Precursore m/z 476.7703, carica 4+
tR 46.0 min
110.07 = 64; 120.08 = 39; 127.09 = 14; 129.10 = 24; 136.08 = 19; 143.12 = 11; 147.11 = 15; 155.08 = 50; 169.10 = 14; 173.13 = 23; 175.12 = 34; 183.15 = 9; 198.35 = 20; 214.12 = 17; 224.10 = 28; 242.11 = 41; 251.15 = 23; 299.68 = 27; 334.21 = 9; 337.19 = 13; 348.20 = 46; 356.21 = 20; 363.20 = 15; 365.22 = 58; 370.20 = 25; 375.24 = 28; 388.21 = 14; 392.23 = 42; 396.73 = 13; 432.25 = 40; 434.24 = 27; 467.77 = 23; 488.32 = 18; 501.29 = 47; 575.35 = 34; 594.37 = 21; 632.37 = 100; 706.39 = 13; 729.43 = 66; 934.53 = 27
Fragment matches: imm H at 110.07; internal PG-CO at 127.09; internal PG at 155.08; internal PA at 169.10; y1 at 175.12; internal PGS-H2O at 224.10; internal PGS at 242.11; b2 at 251.15; b5++ at 299.68; internal PPAA at 337.19; b6++ at 348.20; y7-H2O++ at 356.21; internal PPPA at 363.20; y7++ at 365.22; b3-H2O at 370.20; y3 at 375.24; b3 at 388.21; b7++ at 396.73; b8++ at 432.25; internal PPPAA at 434.24; b9++ at 467.77; y4 at 488.32; b4 at 501.29; y5 at 575.35; y6 at 632.37; y7 at 729.43; b9 at 934.53
Sequence: HLHLPPPAAPGSPGSLSLR
Match confidence: 99%
Modified residues: none
Molecular formula: C86H138N26O23
Precursor error: +4.9 ppm
Bonds covered: 14 of 18
Protein match: Zinc finger protein 703 (ZNF703, Q9H7S9)
Measured neutral mass: 1903.052 Da

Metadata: Source organism: Homo sapiens. HEK293 cells lysed in guanidine hydrochloride or RIPA buffer, digested, methyl-arginine peptides immunoenriched (including monomethyl-arginine), fractionated into 14 fractions; SILAC for knockdown/inhibitor experiments; nano-UPLC on Q Exactive. Conditions of this sample: strain: HEK293; material: cells; fraction: 04. Fragmented using HCD.